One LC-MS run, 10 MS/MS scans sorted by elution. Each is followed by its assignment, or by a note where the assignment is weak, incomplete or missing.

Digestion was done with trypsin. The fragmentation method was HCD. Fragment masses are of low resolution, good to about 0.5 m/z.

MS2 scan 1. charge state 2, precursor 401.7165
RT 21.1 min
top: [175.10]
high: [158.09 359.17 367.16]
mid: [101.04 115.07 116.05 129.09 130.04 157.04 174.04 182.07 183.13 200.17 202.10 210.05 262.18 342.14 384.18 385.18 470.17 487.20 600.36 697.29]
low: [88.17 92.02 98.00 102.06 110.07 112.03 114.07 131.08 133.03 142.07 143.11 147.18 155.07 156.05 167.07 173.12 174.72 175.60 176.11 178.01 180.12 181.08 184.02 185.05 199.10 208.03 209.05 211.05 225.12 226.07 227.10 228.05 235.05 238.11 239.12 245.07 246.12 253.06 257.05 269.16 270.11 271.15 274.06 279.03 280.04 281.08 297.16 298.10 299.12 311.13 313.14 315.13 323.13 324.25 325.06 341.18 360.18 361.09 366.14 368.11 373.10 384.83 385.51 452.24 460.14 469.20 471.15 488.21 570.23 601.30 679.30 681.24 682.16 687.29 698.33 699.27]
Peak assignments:
157.04 → y1-H2O
158.09 → y1-NH3
174.04 → a2
175.10 → y1
202.10 → b2
262.18 → y2
297.16 → b3-H2O
315.13 → b3
341.18 → y3-H2O
342.14 → y3-NH3
359.17 → y3
360.18 → y3 13C
469.20 → y4-H2O
487.20 → y4
488.21 → y4 13C
600.36 → y5
601.30 → y5 13C
Top hit: NSLQPSR isolated at M+1 (99%)
Molecular formula: C32H56N12O12
Calculated monoisotopic mass: 800.4141 Da

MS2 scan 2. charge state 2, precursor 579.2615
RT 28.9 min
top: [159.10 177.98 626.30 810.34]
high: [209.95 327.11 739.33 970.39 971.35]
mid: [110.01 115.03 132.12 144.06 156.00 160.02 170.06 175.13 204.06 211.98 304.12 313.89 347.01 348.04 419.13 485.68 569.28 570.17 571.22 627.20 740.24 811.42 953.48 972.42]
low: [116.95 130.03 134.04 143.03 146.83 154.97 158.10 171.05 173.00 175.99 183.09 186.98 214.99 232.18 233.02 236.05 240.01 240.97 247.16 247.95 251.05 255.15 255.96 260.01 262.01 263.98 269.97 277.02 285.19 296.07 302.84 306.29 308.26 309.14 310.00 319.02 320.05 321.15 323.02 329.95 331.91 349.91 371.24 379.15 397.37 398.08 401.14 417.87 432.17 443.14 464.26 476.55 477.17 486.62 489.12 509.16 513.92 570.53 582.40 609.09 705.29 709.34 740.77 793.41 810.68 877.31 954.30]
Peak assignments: no ion series assigned
Top hit: no confident match

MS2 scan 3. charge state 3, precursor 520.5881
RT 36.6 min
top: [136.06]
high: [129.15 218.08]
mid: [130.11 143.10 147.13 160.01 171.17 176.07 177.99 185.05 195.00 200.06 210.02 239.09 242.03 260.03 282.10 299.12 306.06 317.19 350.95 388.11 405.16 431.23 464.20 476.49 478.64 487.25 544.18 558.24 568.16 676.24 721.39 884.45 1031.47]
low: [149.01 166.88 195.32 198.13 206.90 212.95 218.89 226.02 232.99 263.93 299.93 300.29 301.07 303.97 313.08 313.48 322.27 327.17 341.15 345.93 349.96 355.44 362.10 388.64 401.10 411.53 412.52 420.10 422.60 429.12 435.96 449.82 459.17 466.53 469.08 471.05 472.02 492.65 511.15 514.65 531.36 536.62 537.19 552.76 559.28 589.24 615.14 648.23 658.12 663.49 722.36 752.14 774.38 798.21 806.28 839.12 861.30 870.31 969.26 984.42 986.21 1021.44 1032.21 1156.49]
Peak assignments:
129.15 → y1-H2O
136.06 → imm. Y
147.13 → y1
200.06 → y2-H2O
218.08 → y2
299.12 → a3
317.19 → y3
327.17 → b3
388.11 → y4
487.25 → y5
537.19 → b9²⁺
552.76 → y10-H2O²⁺
558.24 → y6
559.28 → y6 13C
676.24 → b6
721.39 → y7
722.36 → y7 13C
884.45 → y8
1021.44 → y9
Top hit: DNPQ[Ammonia-loss]THYYAVAVAK (40%) / DN[Ammonia-loss]PQTHYYAVAVAK (30%)

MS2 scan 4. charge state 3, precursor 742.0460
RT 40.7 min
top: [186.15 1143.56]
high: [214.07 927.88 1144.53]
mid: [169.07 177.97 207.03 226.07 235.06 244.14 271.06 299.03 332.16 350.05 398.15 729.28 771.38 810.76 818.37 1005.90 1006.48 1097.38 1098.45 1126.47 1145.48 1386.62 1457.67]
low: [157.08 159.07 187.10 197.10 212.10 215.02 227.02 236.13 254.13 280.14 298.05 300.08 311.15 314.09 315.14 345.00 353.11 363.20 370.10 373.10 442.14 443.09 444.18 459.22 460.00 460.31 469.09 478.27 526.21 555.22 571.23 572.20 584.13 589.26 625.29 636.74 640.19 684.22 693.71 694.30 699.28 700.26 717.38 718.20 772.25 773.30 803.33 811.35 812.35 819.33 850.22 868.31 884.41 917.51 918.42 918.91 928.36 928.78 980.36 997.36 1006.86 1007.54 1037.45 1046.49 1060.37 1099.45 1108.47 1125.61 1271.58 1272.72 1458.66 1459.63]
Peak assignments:
186.15 → a2 or y1-H2O
197.10 → b2-NH3
214.07 → b2
254.13 → b3-NH3
271.06 → b3
332.16 → y2
353.11 → b4-NH3
370.10 → b4
459.22 → y7²⁺
460.31 → y3
571.23 → y4-H2O
572.20 → y9²⁺ or y4-NH3
589.26 → y4
693.71 → y11²⁺
699.28 → y5-H2O
700.26 → y5-NH3
717.38 → y5
729.28 → y12²⁺
810.76 → y13²⁺
818.37 → y6
819.33 → y6 13C
884.41 → y14²⁺
917.51 → y7
918.42 → y7 13C
927.88 → y15²⁺
1005.90 → y17²⁺
1046.49 → y8
1126.47 → y9-NH3
1143.56 → y9
1144.53 → y9 13C
1271.58 → y10
1272.72 → y10 13C
1386.62 → y11
1457.67 → y12
1458.66 → y12 13C
Top hit: NVGVSFYADKPEVTQEQKK[Carbamidomethyl] (50%) / NVGVSFYADKPEVTQEQK[Carbamidomethyl]K (25%)

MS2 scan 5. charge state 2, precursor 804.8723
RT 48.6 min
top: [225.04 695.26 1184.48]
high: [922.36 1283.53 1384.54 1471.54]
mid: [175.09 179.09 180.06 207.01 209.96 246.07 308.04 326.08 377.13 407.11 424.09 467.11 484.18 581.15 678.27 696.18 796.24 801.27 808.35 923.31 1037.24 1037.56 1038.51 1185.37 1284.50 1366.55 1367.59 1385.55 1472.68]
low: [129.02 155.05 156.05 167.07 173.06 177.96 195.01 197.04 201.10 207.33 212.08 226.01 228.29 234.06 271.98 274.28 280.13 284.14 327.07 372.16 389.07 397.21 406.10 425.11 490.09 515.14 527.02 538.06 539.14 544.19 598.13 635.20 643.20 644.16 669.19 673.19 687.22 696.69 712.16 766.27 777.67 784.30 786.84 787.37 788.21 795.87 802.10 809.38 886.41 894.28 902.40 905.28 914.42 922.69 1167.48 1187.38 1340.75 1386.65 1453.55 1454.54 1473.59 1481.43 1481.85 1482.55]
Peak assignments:
175.09 → y1
197.04 → a2
207.01 → b2-H2O
225.04 → b2
308.04 → b3-H2O
326.08 → b3
397.21 → a4
407.11 → b4-H2O
467.11 → y4-NH3
484.18 → y4
544.19 → a5
581.15 → y5-NH3
598.13 → y5
669.19 → b6-H2O
678.27 → y6-NH3
687.22 → b6
695.26 → y6
696.18 → y6 13C
784.30 → b7-NH3
795.87 → precursor-H2O²⁺
801.27 → b7
802.10 → b7 13C
808.35 → y7
809.38 → y7 13C
886.41 → a8
905.28 → y8-NH3
914.42 → b8
922.36 → y8
1037.56 → y9
1038.51 → y9 13C
1167.48 → y10-NH3
1184.48 → y10
1185.37 → y10 13C
1283.53 → y11
1284.50 → y11 13C
1366.55 → y12-H2O
1367.59 → y12-NH3
1384.54 → y12
1385.55 → y12 13C
1453.55 → y13-H2O
1454.54 → y13-NH3
1471.54 → y13
1472.68 → y13 13C
Top hit: HSTVFDNLPNPD[Dehydrated]DR (45%) / HSTVFDNLPNPDD[Dehydrated]R (45%)

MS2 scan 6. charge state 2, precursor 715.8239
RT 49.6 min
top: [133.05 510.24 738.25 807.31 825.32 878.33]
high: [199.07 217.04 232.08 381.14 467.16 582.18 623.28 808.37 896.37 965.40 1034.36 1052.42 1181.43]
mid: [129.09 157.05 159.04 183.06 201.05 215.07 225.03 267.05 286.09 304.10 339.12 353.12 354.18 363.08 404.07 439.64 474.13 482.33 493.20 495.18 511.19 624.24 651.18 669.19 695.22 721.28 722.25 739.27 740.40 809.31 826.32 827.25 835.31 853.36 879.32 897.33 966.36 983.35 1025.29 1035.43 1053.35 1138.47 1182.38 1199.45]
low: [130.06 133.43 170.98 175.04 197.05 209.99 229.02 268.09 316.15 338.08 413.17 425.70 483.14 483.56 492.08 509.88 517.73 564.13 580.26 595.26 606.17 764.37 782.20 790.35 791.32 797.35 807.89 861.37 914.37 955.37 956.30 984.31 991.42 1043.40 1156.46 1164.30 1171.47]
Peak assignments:
129.09 → a1
133.05 → y1
157.05 → b1
215.07 → y2-NH3
232.08 → y2
353.12 → a3
363.08 → b3-H2O
381.14 → b3
510.24 → b4
511.19 → b4 13C
595.26 → a5
606.17 → y6
623.28 → b5
624.24 → b5 13C
738.25 → b6
739.27 → b6 13C
790.35 → y8-H2O
797.35 → a7
807.31 → b7-H2O
825.32 → b7
826.32 → b7 13C
878.33 → b8-H2O
879.32 → b8-H2O 13C
896.37 → b8
897.33 → b8 13C
955.37 → a9
965.40 → b9-H2O
966.36 → b9-H2O 13C
983.35 → b9
984.31 → b9 13C
1052.42 → b10-H2O
1053.35 → b10-H2O 13C
1171.47 → a11
1181.43 → b11-H2O
1182.38 → b11-H2O 13C
1199.45 → b11
Top hit: [Carbamyl]-ISHELDSASSEVN (75%)

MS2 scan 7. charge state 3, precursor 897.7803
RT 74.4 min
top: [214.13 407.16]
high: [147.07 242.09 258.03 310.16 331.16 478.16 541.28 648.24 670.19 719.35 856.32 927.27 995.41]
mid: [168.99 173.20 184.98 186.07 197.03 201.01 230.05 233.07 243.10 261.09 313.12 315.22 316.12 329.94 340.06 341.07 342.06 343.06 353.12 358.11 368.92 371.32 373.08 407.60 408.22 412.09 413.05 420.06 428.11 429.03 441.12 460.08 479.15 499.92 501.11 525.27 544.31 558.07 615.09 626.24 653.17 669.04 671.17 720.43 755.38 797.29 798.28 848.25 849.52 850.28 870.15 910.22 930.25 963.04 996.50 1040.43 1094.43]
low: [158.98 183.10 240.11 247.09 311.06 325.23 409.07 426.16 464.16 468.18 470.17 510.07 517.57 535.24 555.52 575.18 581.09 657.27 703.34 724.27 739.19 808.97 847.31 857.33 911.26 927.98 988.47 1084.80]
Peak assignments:
147.07 → y1
214.13 → a2
242.09 → b2
310.16 → y2
313.12 → b3
407.16 → y3
478.16 → y4
541.28 → b5
648.24 → y6
670.19 → b6
671.17 → b6 13C
719.35 → y7
720.43 → y7 13C
724.27 → b7-NH3
856.32 → b8
857.33 → b8 13C
927.27 → b9
995.41 → y9
996.50 → y9 13C
1040.43 → b10
1094.43 → y10
Top hit: [Carbamidomethyl]-AIANNEADAISLDGGQVFEAGLAPYK (70%)

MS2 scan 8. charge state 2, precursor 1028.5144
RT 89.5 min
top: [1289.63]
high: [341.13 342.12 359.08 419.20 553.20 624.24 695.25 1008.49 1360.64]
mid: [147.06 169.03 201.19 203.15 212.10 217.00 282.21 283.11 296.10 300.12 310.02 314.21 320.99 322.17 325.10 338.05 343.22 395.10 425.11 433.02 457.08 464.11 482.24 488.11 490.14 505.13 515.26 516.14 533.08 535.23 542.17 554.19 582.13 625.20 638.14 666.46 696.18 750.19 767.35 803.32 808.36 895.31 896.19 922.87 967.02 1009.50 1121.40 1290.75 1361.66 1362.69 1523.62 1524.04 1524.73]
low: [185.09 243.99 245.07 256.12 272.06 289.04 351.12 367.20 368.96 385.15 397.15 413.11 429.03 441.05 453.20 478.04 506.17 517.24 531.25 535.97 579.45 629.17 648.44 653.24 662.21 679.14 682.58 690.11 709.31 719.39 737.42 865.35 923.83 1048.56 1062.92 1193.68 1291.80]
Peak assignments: no ion series assigned
Top hit: no peptide assigned

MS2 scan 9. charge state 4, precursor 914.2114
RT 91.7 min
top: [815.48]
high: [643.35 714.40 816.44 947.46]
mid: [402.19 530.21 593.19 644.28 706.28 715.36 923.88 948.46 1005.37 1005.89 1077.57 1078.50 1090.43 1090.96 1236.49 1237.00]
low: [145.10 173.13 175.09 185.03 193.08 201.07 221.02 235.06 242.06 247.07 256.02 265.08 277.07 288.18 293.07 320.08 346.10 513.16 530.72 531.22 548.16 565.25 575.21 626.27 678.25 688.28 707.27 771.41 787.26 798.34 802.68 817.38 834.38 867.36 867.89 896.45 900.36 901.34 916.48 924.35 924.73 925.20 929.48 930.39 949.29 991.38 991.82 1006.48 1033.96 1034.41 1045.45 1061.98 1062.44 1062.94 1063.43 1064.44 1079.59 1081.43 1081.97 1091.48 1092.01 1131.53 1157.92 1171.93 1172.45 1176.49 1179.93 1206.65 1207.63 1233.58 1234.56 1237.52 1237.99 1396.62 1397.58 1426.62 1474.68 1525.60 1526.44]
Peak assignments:
175.09 → y1
185.03 → b2-H2O
256.02 → b3-H2O
288.18 → y2
402.19 → y3
530.21 → y4
575.21 → b6-H2O
593.19 → b6
643.35 → y5
644.28 → y5 13C
688.28 → b7-H2O
706.28 → b7
707.27 → b7 13C
714.40 → y6
715.36 → y6 13C
815.48 → y7
816.44 → y7 13C
834.38 → b8
929.48 → b9-H2O
947.46 → b9
948.46 → b9 13C
1077.57 → y9
1078.50 → y9 13C
1131.53 → b11
1206.65 → y10
1207.63 → y10 13C
1426.62 → y12
Top hit: DSADGFLKIPSKM[Carbamidomethyl]DFELYLGYEYVTALQNLR (45%) / DSADGFLKIPSKMDFE[Carbamidomethyl]LYLGYEYVTALQNLR (10%) / DSADGFLKIPSKMD[Carbamidomethyl]FELYLGYEYVTALQNLR (10%) / DSADGFLKIPSK[Carbamidomethyl]MDFELYLGYEYVTALQNLR (5%)

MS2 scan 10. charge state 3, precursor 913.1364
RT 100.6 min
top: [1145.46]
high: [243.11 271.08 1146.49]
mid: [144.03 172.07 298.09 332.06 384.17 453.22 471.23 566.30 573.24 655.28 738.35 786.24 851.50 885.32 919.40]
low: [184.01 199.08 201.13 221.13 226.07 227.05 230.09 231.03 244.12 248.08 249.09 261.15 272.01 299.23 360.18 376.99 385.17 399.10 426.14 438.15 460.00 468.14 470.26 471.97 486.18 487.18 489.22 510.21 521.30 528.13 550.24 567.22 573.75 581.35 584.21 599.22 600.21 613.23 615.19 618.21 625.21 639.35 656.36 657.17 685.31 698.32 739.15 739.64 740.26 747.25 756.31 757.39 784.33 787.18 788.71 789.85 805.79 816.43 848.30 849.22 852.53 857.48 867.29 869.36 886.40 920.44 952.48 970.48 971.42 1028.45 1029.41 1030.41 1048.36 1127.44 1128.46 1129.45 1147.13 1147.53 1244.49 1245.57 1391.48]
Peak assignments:
144.03 → a1
172.07 → b1
243.11 → a2 or y2-H2O
261.15 → y2
271.08 → b2
360.18 → y3
384.17 → b3
385.17 → b3 13C
453.22 → b4-H2O
471.23 → b4
489.22 → y4
566.30 → b5-H2O
573.24 → y10²⁺
584.21 → b5
618.21 → y5
655.28 → b6
656.36 → b6 13C
738.35 → b7-H2O or b13-H2O²⁺
747.25 → y6
756.31 → b7
848.30 → y7
849.22 → y7 13C
851.50 → b8-H2O
852.53 → b8-H2O 13C
869.36 → b8
919.40 → y8
920.44 → y8 13C
952.48 → b9-H2O
970.48 → b9
1048.36 → y9
1127.44 → y10-H2O
1145.46 → y10
1146.49 → y10 13C
1244.49 → y11
1245.57 → y11 13C
Top hit: [Carbamidomethyl]-NVLSIATITFTQFVPEATEEEVNK (75%)